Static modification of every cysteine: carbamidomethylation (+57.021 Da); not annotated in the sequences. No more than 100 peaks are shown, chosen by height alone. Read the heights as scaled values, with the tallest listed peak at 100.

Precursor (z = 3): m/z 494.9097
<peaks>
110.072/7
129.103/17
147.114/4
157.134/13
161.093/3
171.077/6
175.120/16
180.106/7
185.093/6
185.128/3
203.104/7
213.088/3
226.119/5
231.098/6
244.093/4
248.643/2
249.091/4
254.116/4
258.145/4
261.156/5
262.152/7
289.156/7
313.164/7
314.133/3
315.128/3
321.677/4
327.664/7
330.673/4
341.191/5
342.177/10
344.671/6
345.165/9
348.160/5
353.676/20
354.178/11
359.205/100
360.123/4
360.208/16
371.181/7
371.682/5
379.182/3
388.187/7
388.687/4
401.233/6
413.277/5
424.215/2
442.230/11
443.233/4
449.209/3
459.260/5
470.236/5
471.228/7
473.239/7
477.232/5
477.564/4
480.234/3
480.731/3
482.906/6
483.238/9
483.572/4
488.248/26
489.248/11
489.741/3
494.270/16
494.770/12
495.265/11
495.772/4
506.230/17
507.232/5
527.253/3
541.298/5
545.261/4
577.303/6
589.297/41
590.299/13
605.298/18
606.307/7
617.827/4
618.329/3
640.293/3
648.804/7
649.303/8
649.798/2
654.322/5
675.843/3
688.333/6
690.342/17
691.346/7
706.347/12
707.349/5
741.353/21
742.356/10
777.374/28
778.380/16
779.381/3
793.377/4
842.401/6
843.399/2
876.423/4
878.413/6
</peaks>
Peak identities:
m/z 359.21: y3
m/z 589.30: y5
m/z 777.37: y7
m/z 488.25: y4
m/z 353.68: b6(2+)
m/z 605.30: b5
m/z 690.34: y6
m/z 506.23: b4
m/z 360.21: y3+i
m/z 778.38: y7+i
m/z 175.12: y1
m/z 590.30: y5+i
m/z 706.35: b6
m/z 442.23: b4-CH4SO
m/z 489.25: y4+i
m/z 354.18: b6(2+)+i
m/z 342.18: y3-NH3
m/z 345.17: b6-NH3(2+)
m/z 180.11: y3(2+)
m/z 691.35: y6+i
m/z 388.19: b7-H2O(2+)
m/z 262.15: y2
m/z 606.31: b5+i
m/z 203.10: internal TT
m/z 344.67: b6-H2O(2+)
m/z 688.33: b6-H2O
m/z 878.41: y8
m/z 185.09: internal PS
m/z 577.30: a5
m/z 231.10: internal ET
m/z 348.16: internal TM[Oxidation]V
m/z 470.24: y4-H2O
m/z 707.35: b6+i
m/z 341.19: y3-H2O
m/z 541.30: b5-CH4SO
m/z 507.23: b4+i
m/z 793.38: b7
m/z 249.09: internal TM[Oxidation]
m/z 443.23: b4-CH4SO+i
m/z 258.15: b2
m/z 388.69: b7-H2O(2+)+i
m/z 876.42: b8-H2O
m/z 449.21: internal TM[Oxidation]VT
m/z 213.09: internal ET-H2O
m/z 480.73: y9-NH3(2+)
m/z 779.38: y7+2i
m/z 314.13: internal EPS
Top candidate: KETM[Oxidation]VTSTTEPSR
Probability correct: 99%
Not ruled out: none
Modifications: oxidation on M4
Molecular formula: C59H103N17O25S
Matched intensity: 63%
Bond coverage: 10 of 12
From protein: Glucosidase 2 subunit beta (PRKCSH, P14314)
Protein positions: 487-499
Measured neutral mass: 1481.707 Da
Residues the ladder does not order: K1-E2, T3-M4

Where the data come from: Sample organism: Homo sapiens. Fragmentation was carried out by HCD.